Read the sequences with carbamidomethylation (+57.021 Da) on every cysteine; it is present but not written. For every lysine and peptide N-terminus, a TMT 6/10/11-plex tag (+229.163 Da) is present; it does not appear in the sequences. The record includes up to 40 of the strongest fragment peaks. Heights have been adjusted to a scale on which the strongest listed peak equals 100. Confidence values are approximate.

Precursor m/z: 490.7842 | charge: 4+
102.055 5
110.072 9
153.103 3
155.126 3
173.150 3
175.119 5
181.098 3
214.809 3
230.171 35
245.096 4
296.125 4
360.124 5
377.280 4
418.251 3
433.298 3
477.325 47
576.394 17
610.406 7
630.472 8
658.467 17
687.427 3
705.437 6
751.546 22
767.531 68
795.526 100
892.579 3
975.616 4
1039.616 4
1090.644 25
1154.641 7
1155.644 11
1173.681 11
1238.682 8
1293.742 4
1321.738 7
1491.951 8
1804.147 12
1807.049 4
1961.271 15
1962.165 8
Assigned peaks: 477.33 -> y2 +TK; 576.39 -> y3 +V; 705.44 -> y4 +E; 658.47 -> b2 +AK; 795.53 -> b3 +H; 892.58 -> b4 +P; 1039.62 -> b5 +M(ox); 1154.64 -> b6 +D; 687.43 -> y4-18; 975.62 -> b5-64; 1090.64 -> b6-64; 630.47 -> a2; 767.53 -> a3; 245.10 -> int(PM(ox)); 360.12 -> int(PM(ox)D); 102.06 -> Imm-E; 110.07 -> Imm-H; 230.17 -> cleaved tag
Best hit: AKHPM(ox)DTEVTK
Assignment confidence: 0.99
Calculated mass: 1959.1068 Da; Matched intensity: 71%; Backbone bonds with an ion: 8 of 10; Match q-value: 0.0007; Protein: AP-2 complex subunit alpha-2 (AP2A2, O94973); Species: Homo sapiens

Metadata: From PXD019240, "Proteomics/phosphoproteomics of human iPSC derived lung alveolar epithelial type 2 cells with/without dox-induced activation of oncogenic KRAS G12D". The sample derives from Homo sapiens. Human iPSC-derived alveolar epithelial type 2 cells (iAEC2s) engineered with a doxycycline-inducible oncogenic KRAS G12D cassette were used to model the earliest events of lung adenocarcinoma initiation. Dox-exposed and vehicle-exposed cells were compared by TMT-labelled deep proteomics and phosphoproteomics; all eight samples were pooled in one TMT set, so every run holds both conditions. Sample details: strain: iPSC line with NKX2-1 GFP and SFTPC tdTomato reporters; material: iPSC-derived alveolar epithelial type 2 cells; genotype: doxycycline-inducible KRAS G12D in AAVS1; extract: whole proteome; tmt mix: doxycycline vs vehicle. Digestion was done with trypsin. Analysis was carried out on Q Exactive HF-X. The software merged each recognised isotope cluster into one peak at charge 1.